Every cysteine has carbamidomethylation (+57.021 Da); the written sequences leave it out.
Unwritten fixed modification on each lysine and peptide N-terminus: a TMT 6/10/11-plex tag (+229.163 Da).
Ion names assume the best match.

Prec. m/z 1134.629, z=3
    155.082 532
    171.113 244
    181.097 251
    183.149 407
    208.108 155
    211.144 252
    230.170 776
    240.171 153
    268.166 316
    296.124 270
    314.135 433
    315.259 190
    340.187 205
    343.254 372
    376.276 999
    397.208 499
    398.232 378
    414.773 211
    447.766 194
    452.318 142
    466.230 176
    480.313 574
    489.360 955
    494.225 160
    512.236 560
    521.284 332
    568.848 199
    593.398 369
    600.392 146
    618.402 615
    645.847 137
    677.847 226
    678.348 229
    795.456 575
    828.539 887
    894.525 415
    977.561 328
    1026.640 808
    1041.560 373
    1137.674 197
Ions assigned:
155.082: int PG
171.113: int GL
183.149: int LP-CO
211.144: int LP
230.170: whole tag
268.166: int LPG
296.124: int PTD-H2O
314.135: int PTD
315.259: a1
340.187: int PLE
343.254: b1
376.276: y1
397.208: int PGLE
398.232: b5²⁺
414.773: y5²⁺
447.766: b6²⁺
452.318: a2
480.313: b2
489.360: y2
512.236: int PGLED
521.284: b7²⁺
568.848: y8-H2O²⁺
593.398: b3
600.392: y3-H2O
618.402: y3
677.847: b10²⁺
678.348: b10²⁺ iso1
795.456: b5
828.539: y5
894.525: b6
977.561: b7-CH4SO
1026.640: y7
1041.560: b7
1137.674: y8-NH3
Peptide call: IHISDVM[+15.9949]PTDLPGLEDLGVQPTPLELK
Match probability: 90%
Also possible: -
Modified residues: oxidation on M7 | Formula: C147[13C]8H255N33[15N]2O47S | Monoisotopic mass: 3400.8569 Da | Explained intensity: 93% | Source protein: NADH dehydrogenase [ubiquinone] 1 alpha subcomplex subunit 9, mitochondrial (Ndufa9, Q9DC69) | Species: Mus musculus | Order not fixed by the main ion series: S4-D5, P8-D10, L11-Q20, P21-T22, P23-L24

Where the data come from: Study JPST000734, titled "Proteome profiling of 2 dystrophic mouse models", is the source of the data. The sample was prepared from Mus musculus. Sample details: strain: C57BL/6 background; material: tibialis anterior muscle; health: mixed: healthy and Duchenne muscular dystrophy models; time: 80 weeks of age; multiplexed genotypes: wild type, mdx, mdx52 (3 mice each); fraction: IEF fraction 23. Proteolytic enzyme: trypsin. Which instrument and fragmentation? Q Exactive and HCD.